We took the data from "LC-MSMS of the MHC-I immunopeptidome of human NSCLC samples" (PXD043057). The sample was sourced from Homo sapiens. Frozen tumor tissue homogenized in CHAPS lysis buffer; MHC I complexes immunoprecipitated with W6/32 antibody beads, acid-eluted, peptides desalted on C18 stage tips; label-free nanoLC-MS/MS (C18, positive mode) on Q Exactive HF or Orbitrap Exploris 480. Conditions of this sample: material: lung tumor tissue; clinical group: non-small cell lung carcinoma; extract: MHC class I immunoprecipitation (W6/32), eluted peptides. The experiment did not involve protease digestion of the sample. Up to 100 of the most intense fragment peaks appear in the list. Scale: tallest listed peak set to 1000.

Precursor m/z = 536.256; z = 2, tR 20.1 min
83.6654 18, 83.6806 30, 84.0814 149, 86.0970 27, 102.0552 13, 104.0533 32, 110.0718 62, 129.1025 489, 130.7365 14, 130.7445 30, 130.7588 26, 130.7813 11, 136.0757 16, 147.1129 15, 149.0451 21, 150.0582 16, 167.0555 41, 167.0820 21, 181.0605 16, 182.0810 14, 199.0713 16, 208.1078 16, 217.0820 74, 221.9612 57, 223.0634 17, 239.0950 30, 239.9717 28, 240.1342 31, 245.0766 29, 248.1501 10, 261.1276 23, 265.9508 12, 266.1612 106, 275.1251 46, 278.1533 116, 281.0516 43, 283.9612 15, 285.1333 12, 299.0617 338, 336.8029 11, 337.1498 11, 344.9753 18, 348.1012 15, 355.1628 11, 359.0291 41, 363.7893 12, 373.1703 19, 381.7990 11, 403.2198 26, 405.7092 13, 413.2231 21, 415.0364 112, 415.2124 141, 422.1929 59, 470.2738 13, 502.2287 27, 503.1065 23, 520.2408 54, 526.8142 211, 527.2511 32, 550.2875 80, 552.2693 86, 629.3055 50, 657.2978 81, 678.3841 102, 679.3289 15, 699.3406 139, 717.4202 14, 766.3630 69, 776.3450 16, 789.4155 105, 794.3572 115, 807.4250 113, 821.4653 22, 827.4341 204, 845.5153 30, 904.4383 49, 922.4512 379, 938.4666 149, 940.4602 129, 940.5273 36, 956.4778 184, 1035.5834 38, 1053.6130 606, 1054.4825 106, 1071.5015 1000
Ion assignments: 150.0582: y1; 278.1533: y2; 415.2124: y3; 552.2693: y4; 699.3406: y5; 827.4341: y6; 956.4778: y7; 245.0766: b2; 373.1703: b3; 520.2408: b4; 657.2978: b5; 794.3572: b6; 922.4512: b7; 261.1276: y2-NH3; 405.7092: y6-NH3++; 938.4666: y7-H2O; 355.1628: b3-H2O; 502.2287: b4-H2O; 776.3450: b6-H2O; 904.4383: b7-H2O; 217.0820: a2; 629.3055: a5; 766.3630: a6; 527.2511: precursor-H2O++; 1071.5015: precursor; 403.2198: internal HHK; 422.1929: internal FHH; 550.2875: internal KFHH; 84.0814: immonium K-NH3; 102.0552: immonium E; 104.0533: immonium M; 110.0718: immonium H
First choice: DEKFHHKM (0.99)
PTMs: none
Intensity explained: 51%
Bond coverage: 7 of 7
Protein: Serpin H1 (SERPINH1, P50454)
Taxon: Homo sapiens
Observed mass: 1070.497 Da
Residues whose order the peaks leave open: none